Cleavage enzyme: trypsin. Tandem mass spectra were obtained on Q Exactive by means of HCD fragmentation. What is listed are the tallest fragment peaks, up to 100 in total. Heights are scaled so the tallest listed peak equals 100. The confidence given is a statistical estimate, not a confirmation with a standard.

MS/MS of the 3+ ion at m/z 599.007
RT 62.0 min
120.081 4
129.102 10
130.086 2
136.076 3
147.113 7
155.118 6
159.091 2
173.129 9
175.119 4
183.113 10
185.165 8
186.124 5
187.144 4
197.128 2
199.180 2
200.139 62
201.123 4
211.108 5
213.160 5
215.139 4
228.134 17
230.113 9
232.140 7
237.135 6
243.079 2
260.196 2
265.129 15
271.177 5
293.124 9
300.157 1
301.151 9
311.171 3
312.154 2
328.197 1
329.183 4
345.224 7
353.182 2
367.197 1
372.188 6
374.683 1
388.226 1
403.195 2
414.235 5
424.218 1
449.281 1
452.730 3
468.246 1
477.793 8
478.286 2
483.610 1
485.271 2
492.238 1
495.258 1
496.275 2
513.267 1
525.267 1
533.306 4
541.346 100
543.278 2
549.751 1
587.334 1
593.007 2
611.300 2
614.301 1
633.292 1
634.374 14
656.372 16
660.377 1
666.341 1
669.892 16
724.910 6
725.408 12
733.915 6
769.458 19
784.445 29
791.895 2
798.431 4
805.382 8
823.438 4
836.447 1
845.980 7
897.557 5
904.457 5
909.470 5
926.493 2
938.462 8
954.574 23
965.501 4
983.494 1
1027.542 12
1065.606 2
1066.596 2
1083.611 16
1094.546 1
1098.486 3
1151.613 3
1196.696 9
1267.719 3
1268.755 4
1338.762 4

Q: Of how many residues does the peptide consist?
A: A total of 17 residues.

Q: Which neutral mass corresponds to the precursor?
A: It is 1793.999 Da, since (m/z − 1.00728) × 3 gives that value.

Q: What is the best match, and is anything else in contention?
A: NLTQAALEGKLDPVIGR
How sure: very strong
Other contenders: none close

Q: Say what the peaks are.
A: y_1 at 175.119 | internal-VI-CO at 185.165 | internal-GK at 186.124 | internal-LT-CO at 187.144 | internal-PV at 197.128 | a_2 at 200.139 | b_2-NH3 at 211.108 | internal-VI at 213.160 | internal-LT at 215.139 | b_2 at 228.134 | internal-TQ at 230.113 | y_2 at 232.140 | y_5++ at 271.177 | internal-LEG at 300.157 | internal-TQA at 301.151 | b_3-H2O at 311.171 | b_3-NH3 at 312.154 | y_3-NH3 at 328.197 | b_3 at 329.183 | y_3 at 345.224 | internal-TQAA at 372.188 | internal-LTQA at 414.235 | y_8++ at 449.281 | y_9++ at 477.793 | y_10-H2O++ at 533.306 | y_5 at 541.346 | prec-H2O+++ at 593.007 | y_12++ at 634.374 | y_6 at 656.372 | y_13++ at 669.892 | y_14-H2O++ at 724.910 | y_14-NH3++ at 725.408 | y_14++ at 733.915 | y_7 at 769.458 | y_15++ at 784.445 | b_8-H2O at 823.438 | y_8 at 897.557 | y_9 at 954.574 | y_10-H2O at 1065.606 | y_10-NH3 at 1066.596 | y_10 at 1083.611 | y_11 at 1196.696 | y_13 at 1338.762

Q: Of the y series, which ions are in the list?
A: y1, y2, y3, y5, y6, y7, y8, y9, y10, y11, y12, y13, y14 and y15.

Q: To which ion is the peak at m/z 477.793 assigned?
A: The ion at m/z 477.793 is y_9++, corresponding to the last 9 residues (GKLDPVIGR), charge 2+.

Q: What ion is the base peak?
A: The ion observed at m/z 541.346 is y_5. It represents the last 5 residues (PVIGR), charge 1+.

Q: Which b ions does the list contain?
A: b2 and b3.